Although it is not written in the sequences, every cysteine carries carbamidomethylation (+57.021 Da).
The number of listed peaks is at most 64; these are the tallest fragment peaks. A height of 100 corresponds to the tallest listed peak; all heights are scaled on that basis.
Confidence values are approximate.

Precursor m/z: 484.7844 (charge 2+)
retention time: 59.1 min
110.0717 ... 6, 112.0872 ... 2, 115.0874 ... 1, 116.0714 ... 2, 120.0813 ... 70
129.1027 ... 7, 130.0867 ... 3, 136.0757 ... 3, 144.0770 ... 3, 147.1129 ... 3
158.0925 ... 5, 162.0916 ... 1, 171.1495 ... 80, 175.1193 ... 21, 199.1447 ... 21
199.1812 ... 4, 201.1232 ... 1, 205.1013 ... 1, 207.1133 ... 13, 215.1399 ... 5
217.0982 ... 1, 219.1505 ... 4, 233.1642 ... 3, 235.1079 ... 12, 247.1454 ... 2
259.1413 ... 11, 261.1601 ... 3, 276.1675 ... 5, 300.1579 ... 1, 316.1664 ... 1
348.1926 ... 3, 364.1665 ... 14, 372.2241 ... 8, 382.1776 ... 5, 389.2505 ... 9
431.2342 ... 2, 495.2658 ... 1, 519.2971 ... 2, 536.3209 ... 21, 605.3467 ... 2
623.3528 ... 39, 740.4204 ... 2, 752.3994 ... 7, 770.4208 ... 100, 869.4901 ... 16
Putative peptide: VVFSFLTR
Assignment confidence: high, 99%
PTMs: none
Bonds covered: 7 of 7
Source protein: Asparagine synthetase domain-containing protein (FUT82_08570, A0A0B7GPN4)
Protein positions: 240-247
Observed mass: 967.554 Da
Fragment annotation: y1 (175.1193) | y2 (276.1675) | y3 (389.2505) | y4 (536.3209) | y5 (623.3528) | y6 (770.4208) | y7 (869.4901) | b2 (199.1447) | y1-NH3 (158.0925) | y2-NH3 (259.1413) | y3-NH3 (372.2241) | y4-NH3 (519.2971) | y5-H2O (605.3467) | a2 (171.1495) | FS-CO internal (207.1133) | LT internal (215.1399) | FS-H2O internal (217.0982) | VF-CO internal (219.1505) | FL-CO internal (233.1642) | FS internal (235.1079) | VF internal (247.1454) | FL internal (261.1601) | SFL internal (348.1926) | FSF-H2O internal (364.1665) | FSF internal (382.1776) | imm(R-NH3) (112.0872) | imm(F) (120.0813)

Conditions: Sample conditions: material: cell pellet. The digesting enzyme was trypsin. The peptides were measured on Q Exactive.